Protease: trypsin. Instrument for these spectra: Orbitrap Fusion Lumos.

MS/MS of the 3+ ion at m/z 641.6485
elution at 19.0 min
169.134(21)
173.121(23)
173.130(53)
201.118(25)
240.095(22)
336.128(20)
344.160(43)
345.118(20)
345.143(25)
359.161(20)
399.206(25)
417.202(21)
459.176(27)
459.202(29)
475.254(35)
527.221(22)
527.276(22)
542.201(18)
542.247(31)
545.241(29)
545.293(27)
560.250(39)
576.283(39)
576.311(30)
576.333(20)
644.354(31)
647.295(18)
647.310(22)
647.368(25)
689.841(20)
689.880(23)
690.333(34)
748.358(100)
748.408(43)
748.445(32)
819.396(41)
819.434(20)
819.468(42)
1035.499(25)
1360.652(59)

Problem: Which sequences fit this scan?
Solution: SLSEQPVM[+15.9949]DTATATEQAK
How sure: 0.99

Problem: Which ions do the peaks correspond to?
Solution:
475.254 → y(4)+
576.311 → y(5)+
647.310 → y(6)+
748.408 → y(7)+
819.434 → y(8)+
1035.499 → y(10)+
689.841 → y(13)++
201.118 → b(2)+
417.202 → b(4)+
545.241 → b(5)+
1360.652 → y(13)-H2O+
399.206 → b(4)-H2O+
173.130 → a(2)+
344.160 → int(PVM[+15.9949])
345.143 → int(SEQ)
359.161 → int(TEQ)
560.250 → int(PVM[+15.9949]DT)
690.333 → y(13)++ isotope

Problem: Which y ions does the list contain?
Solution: y4, y5, y6, y7, y8, y10 and y13.

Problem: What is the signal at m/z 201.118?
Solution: It is b(2)+ at m/z 201.118: the first 2 residues (SL), charge 1+.

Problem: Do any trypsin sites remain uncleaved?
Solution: Zero missed sites.